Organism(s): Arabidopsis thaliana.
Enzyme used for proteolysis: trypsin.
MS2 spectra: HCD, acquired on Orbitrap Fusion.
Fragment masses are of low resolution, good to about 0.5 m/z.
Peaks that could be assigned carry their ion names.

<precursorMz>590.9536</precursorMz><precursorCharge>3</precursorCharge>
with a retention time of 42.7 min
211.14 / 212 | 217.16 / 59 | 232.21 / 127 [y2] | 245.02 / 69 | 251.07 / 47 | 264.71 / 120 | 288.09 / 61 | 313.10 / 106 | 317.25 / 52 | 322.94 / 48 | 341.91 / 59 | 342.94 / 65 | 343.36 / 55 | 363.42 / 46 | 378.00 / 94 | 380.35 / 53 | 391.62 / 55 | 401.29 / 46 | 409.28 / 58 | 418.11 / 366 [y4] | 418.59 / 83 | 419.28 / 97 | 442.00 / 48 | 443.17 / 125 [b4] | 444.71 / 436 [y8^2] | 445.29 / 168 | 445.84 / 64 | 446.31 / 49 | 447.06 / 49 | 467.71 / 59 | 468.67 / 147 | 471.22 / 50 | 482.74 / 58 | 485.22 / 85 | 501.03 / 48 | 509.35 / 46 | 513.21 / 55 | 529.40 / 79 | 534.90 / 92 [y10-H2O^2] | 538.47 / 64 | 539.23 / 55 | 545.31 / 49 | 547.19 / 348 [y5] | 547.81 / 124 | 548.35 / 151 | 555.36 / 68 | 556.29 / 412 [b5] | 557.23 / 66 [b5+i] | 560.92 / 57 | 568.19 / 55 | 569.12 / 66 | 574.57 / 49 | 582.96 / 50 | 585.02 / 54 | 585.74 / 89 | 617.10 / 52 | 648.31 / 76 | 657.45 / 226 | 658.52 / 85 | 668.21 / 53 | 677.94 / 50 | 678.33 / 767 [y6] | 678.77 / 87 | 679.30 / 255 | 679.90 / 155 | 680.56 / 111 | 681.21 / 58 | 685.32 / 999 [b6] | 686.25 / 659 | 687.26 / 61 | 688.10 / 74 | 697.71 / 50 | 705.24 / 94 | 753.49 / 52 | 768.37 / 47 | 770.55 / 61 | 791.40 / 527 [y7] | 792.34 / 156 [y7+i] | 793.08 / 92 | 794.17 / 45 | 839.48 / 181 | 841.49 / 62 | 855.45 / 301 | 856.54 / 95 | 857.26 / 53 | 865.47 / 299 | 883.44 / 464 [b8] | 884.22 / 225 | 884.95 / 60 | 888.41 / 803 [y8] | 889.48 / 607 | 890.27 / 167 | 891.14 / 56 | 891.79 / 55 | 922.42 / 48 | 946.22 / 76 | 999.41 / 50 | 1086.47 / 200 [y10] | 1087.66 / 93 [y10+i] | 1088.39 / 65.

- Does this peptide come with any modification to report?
  No modifications to list.

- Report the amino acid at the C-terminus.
  R, arginine.

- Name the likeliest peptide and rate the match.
  GRDNLEPTPLMEGEGR
Probability: 0.99
Alternative assignments: none found

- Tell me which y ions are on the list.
  y2, y4, y5, y6, y7, y8 and y10.

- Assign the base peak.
  m/z 685.32 is assigned as b6, that is, the first 6 residues (GRDNLE), charge 1+.

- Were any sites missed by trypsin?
  Count: 1. Location: after R2.